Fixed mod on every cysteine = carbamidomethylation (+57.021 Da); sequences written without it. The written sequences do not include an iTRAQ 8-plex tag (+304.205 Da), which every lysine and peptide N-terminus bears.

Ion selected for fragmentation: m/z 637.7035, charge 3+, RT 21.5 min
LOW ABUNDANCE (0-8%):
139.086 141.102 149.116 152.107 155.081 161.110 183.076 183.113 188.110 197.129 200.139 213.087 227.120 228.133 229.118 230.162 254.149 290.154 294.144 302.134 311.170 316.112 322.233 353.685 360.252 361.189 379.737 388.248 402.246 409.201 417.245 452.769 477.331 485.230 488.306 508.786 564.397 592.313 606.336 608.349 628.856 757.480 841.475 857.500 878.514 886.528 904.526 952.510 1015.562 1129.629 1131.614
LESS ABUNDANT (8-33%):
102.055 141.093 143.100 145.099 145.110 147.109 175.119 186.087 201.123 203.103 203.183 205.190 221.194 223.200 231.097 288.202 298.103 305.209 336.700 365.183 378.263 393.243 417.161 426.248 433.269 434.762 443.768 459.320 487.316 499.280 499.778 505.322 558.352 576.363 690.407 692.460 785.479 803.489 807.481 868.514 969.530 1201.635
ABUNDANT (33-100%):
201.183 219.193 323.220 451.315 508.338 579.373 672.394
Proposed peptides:
  TVANLTEADLAGK: 99%
Elemental formula: C69[13C]14H143N21[15N]2O27; Explained intensity: 38%; Backbone bonds with an ion: 11 of 12; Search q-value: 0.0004; Protein: Phosphoglycerate kinase (pgk, B0JT86); Location: 5-17; Taxon: Microcystis aeruginosa; Observed mass: 1910.089 Da; Stretches of unproven order: T1-V2
Marked peaks: 102.055 is Imm-E, 298.103 is int(EAD-H2O), 302.134 is int(TEA), 305.209 is tag ion, 316.112 is int(EAD), 378.263 is a1, 417.161 is int(TEAD), 451.315 is y1, 477.331 is a2, 487.316 is b2-H2O, 505.322 is b2, 508.338 is y2, 558.352 is b3-H2O, 576.363 is b3, 579.373 is y3, 672.394 is b4-H2O, 690.407 is b4, 692.460 is y4, 785.479 is b5-H2O, 803.489 is b5, 807.481 is y5, 878.514 is y6, 886.528 is b6-H2O, 904.526 is b6, 1015.562 is b7-H2O, 1201.635 is b9-H2O

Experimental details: Sample from Microcystis aeruginosa. Sample details: strain: FACHB-905; material: cells; medium: BG-11 with varied phosphorus; time: 7 days; mixed conditions: phosphorus 5.4 mg/L (2 replicates), 0.054 mg/L (3 replicates), 0 mg/L (3 replicates); fraction: SCX fraction 5. The digestion used trypsin. Spectra were recorded on Q Exactive HF using HCD fragmentation.